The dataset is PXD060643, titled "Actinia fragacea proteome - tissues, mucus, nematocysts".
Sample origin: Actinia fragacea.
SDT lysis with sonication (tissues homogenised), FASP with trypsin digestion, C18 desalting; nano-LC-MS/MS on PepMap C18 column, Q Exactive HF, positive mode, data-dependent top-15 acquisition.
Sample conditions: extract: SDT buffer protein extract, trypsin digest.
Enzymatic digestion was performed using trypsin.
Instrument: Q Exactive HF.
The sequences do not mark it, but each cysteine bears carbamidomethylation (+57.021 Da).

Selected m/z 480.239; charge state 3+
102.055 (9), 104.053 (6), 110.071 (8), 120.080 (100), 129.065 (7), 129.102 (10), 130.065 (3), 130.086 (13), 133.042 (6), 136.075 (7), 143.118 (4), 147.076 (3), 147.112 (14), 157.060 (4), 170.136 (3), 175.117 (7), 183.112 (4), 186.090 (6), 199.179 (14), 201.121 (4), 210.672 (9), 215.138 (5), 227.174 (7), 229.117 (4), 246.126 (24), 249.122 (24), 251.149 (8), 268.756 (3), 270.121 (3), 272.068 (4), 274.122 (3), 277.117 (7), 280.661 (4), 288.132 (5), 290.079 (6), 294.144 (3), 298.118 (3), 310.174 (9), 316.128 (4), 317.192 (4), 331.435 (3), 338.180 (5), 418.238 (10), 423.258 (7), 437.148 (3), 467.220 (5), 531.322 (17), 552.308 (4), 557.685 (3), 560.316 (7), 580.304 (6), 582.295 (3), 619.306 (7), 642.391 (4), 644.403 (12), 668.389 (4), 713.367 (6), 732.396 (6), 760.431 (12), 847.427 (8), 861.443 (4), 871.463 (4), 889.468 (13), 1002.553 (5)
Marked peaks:
mz,ion
120.080,imm F
246.126,internal CL-28
249.122,a2
147.112,y1
889.468,y7
130.086,y1-17
760.431,y6
129.102,y1-18
310.174,y2
102.055,imm E
110.071,imm H
251.149,internal LH
277.117,b2
423.258,y3
136.075,imm Y
560.316,y4
290.079,internal EC
133.042,imm C(cam)
338.180,internal SLH
467.220,internal ESLH
1002.553,y8
272.068,internal EC-18
280.661,y4^2+
201.121,internal SL
183.112,internal SL-18
871.463,y7-18
274.122,internal CL
437.148,b3
147.076,y2-17^2+
ID: FECLESLHIYK
Reliability: 99%
Elemental formula: C66H99N15O19S; Calculated mass: 1437.6962 Da; Bonds covered: 8 of 10; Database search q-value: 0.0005; Protein match: Uncharacterized protein LOC116305687 (LOC116305687, A0A6P8IWL1); Residues: 105-115; Termini: one end was not made by the enzyme; Stretches of unproven order: F1-E2, S6-L7